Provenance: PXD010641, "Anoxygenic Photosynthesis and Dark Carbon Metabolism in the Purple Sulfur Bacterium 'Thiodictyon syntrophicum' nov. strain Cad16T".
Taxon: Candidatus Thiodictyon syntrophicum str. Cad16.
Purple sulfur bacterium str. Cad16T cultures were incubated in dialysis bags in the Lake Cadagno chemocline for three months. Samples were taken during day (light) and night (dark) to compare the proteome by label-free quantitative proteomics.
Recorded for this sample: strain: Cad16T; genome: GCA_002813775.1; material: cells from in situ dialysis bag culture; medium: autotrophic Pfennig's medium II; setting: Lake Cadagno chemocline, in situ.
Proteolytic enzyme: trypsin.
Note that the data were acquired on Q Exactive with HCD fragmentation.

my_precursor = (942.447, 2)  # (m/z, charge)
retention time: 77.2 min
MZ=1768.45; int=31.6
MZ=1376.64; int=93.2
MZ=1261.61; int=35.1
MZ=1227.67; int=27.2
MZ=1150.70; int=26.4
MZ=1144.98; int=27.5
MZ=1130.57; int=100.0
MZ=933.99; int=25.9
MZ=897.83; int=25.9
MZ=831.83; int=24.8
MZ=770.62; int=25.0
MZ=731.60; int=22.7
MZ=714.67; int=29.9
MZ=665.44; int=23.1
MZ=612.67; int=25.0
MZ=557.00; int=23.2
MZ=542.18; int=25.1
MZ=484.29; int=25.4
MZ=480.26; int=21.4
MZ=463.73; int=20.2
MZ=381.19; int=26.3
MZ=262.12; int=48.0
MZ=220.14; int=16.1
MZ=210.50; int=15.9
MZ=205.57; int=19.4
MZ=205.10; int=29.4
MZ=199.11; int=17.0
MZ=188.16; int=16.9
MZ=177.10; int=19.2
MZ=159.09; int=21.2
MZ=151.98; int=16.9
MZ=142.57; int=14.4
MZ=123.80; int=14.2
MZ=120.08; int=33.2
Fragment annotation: y11 at 1130.57, y12 +M at 1261.61, y13 +D at 1376.64, b2 +GF at 205.10, b3 +G at 262.12, a2 at 177.10, F immonium at 120.08
ID: GFGFVDMPNGTEAETAIK
Estimated probability: 0.90
Modifications: none; Elemental formula: C83H126N20O28S; Intensity explained: 37%; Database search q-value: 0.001; Taxon: Candidatus Thiodictyon